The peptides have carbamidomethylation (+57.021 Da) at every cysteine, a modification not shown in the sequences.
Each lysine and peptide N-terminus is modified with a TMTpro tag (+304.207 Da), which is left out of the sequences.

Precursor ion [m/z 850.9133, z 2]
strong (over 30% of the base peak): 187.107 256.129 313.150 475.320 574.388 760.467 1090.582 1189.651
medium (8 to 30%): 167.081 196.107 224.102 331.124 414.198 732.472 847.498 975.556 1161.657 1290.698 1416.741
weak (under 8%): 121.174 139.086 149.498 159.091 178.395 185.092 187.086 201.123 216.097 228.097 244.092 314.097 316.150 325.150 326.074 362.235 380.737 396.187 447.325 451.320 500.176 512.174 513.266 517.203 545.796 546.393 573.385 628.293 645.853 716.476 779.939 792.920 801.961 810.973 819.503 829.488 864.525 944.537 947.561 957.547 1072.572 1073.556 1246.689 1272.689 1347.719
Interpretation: GLVWSQDVTGS(ph)PA (0.99)
Mass error: -1.3 ppm; Residues the ladder does not order: P12-A13
Peak labels: 1090.582 b7; 574.388 b3; 187.107 y2; 313.150 y4-98; 760.467 b4; 1189.651 b8; 256.129 y3-98; 475.320 b2; 1416.741 b11-98; 847.498 b5; 1290.698 b9; 414.198 y5-98; 975.556 b6; 331.124 SQD internal; 1161.657 a8; 732.472 a4; 957.547 b6-18; 1272.689 b9-18; 159.091 immonium W; 362.235 b1; 517.203 WSQD internal; 546.393 a3; 512.174 y5; 829.488 b5-18; 447.325 a2; 244.092 QD internal; 628.293 y7-98; 513.266 y6-98; 1347.719 b10; 947.561 a6; 216.097 SQ internal; 1073.556 b7-17; 326.074 TGS(ph) internal; 819.503 a5; 201.123 VT internal; 1072.572 b7-18; 316.150 DVT internal

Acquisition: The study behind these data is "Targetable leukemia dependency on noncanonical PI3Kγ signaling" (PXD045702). Sample origin: Homo sapiens. Experimental condition: extract: phosphopeptide enrichment (Fe-NTA). The digestion used trypsin. The measurements used Orbitrap Fusion Lumos as the mass spectrometer and HCD for fragmentation.